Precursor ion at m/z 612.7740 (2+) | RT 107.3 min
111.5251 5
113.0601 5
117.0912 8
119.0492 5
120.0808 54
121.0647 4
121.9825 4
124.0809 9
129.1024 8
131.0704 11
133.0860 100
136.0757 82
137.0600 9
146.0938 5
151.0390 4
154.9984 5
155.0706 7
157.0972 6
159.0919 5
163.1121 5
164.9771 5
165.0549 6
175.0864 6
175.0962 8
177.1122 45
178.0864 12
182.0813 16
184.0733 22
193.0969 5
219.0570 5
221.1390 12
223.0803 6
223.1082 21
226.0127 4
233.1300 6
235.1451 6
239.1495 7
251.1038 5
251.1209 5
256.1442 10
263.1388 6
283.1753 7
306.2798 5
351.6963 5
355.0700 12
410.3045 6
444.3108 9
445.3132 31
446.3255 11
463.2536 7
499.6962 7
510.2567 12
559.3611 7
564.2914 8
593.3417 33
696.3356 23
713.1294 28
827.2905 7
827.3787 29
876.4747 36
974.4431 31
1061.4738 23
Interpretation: YSFMWSFEK
P(correct): 0.99
Alternatives: none close
Mods: none
Chemical formula: C60H77N11O15S
Monoisotopic mass: 1223.5321 Da
Bonds covered: 5 of 8
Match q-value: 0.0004
Protein: Protein FAM83H (FAM83H, Q6ZRV2)
Taxon: Homo sapiens
Measured neutral mass: 1223.533 Da
Residues whose order the peaks leave open: S6-K9
Annotated peaks: 120.0808 immonium F, 129.1024 y1-18, 136.0757 immonium Y, 159.0919 immonium W, 223.1082 a2, 251.1038 b2, 510.2567 y4, 696.3356 y5, 827.3787 y6, 974.4431 y7, 1061.4738 y8

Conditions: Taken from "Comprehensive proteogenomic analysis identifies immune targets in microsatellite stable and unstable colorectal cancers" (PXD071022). The sample was sourced from Homo sapiens. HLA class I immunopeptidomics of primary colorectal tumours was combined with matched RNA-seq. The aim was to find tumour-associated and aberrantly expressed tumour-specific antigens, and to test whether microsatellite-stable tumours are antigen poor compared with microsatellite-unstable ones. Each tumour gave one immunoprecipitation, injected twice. Experimental condition: material: primary tumor tissue (colon); clinical group: colorectal adenocarcinoma; extract: HLA class I peptides (W6/32 immunoprecipitation). The workflow contained no protease digestion step. Recorded on Orbitrap Ascend.